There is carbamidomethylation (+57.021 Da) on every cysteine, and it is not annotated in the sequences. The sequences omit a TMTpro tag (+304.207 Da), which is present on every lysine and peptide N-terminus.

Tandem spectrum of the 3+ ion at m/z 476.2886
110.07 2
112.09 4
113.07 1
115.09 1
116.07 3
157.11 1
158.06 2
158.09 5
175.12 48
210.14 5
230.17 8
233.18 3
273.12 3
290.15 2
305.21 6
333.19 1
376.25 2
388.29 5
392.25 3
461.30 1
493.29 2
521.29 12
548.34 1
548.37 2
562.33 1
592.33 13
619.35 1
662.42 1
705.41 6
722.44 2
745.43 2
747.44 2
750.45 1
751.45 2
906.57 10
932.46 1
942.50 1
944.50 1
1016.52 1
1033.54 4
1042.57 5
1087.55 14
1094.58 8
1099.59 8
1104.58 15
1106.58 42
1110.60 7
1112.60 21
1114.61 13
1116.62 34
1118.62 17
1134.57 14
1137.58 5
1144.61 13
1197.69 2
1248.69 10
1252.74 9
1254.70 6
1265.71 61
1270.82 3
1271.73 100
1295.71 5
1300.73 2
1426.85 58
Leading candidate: SEALKDR
How sure: 99%
Formula: C49[13C]14H109N13[15N]4O19
Calculated mass: 1425.8437 Da
Precursor error: +0.2 ppm
Explained intensity: 28%
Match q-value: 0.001
From protein: Dynein heavy chain, cytosolic (DYNC1H1, A0A9F3QUA9)
Location: 1407-1413
Species: Python bivittatus
Precursor neutral mass: 1425.844 Da
Identified fragments:
110.07 2 ?
112.09 4 imm(R-NH3)
113.07 1 ?
115.09 1 ?
116.07 3 ?
157.11 1 y1-H2O+
158.06 2 ?
158.09 5 y1-NH3+
175.12 48 y1+
210.14 5 ?
230.17 8 ?
233.18 3 ?
273.12 3 y2-NH3+
290.15 2 y2+
305.21 6 cleaved tag
333.19 1 ?
376.25 2 ?
388.29 5 ?
392.25 3 b1+
461.30 1 ?
493.29 2 a2+
521.29 12 b2+
548.34 1 ?
548.37 2 ?
562.33 1 ?
592.33 13 b3+
619.35 1 ?
662.42 1 ?
705.41 6 b4+
722.44 2 ?
745.43 2 ?
747.44 2 ?
750.45 1 ?
751.45 2 ?
906.57 10 y5+
932.46 1 ?
942.50 1 ?
944.50 1 ?
1016.52 1 ?
1033.54 4 ?
1042.57 5 ?
1087.55 14 ?
1094.58 8 ?
1099.59 8 ?
1104.58 15 ?
1106.58 42 ?
1110.60 7 ?
1112.60 21 ?
1114.61 13 ?
1116.62 34 ?
1118.62 17 ?
1134.57 14 ?
1137.58 5 ?
1144.61 13 ?
1197.69 2 ?
1248.69 10 ?
1252.74 9 b6+
1254.70 6 ?
1265.71 61 ?
1270.82 3 ?
1271.73 100 ?
1295.71 5 ?
1300.73 2 ?
1426.85 58 precursor+

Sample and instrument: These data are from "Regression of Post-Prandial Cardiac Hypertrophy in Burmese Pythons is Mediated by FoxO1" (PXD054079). The biological material was derived from Python bivittatus. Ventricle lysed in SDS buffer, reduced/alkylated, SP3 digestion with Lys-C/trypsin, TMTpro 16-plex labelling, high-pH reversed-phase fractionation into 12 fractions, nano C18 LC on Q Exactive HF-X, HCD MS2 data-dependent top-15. The sample: material: heart ventricle tissue; mixed: pooled feeding timepoints (TMT multiplex). Enzyme used for proteolysis: trypsin. Measured on Q Exactive HF-X. Fragments with a clear isotope pattern were recalculated as singly charged ions.